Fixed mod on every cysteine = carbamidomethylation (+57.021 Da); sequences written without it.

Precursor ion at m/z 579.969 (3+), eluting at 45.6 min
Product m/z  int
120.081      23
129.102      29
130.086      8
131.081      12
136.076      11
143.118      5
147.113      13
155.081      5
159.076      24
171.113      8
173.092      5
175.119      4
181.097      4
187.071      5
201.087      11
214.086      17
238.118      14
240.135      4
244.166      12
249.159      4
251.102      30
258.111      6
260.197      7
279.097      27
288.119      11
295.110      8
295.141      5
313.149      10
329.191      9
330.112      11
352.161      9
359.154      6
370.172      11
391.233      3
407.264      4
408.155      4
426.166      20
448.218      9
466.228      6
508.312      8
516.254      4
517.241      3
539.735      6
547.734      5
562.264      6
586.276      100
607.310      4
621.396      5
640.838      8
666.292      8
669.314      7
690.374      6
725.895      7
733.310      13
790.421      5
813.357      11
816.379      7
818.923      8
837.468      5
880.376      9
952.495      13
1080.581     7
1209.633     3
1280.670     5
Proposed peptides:
#1 TGEAVAEKDSEITFIK | 99%
Modifications: none
Monoisotopic mass: 1736.8832 Da
Cleavages seen: 13 of 15
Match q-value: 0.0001
Protein match: Complement C5 (C5, P01031)
Measured neutral mass: 1736.885 Da
Order not fixed by the main ion series: E7-K8, S10-E11
What each peak is:
m/z 120.081: Imm-F
m/z 129.102: y1-H2O
m/z 130.086: y1-NH3
m/z 131.081: a2
m/z 147.113: y1
m/z 159.076: b2
m/z 260.197: y2
m/z 288.119: b3
m/z 359.154: b4
m/z 407.264: y3
m/z 508.312: y4
m/z 621.396: y5
m/z 640.838: y11 2+
m/z 690.374: y12 2+
m/z 725.895: y13 2+
m/z 818.923: y15 2+
m/z 837.468: y7
m/z 952.495: y8
m/z 1209.633: y10
m/z 1280.670: y11
Probably mixed in: DYFM(ox)PCPGR (2+, m/z 579.74): y1 175.119, b2 279.097, y3 329.191, b3 426.166, y5 586.276, y6 733.310, y7 880.376

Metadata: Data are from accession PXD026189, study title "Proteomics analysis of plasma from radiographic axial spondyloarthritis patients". The sample was prepared from Homo sapiens. The sample: material: depleted plasma; treatment: adalimumab; clinical group: axial spondyloarthritis, non-responder. Digestion enzyme: trypsin. Instrument for these spectra: Q Exactive HF.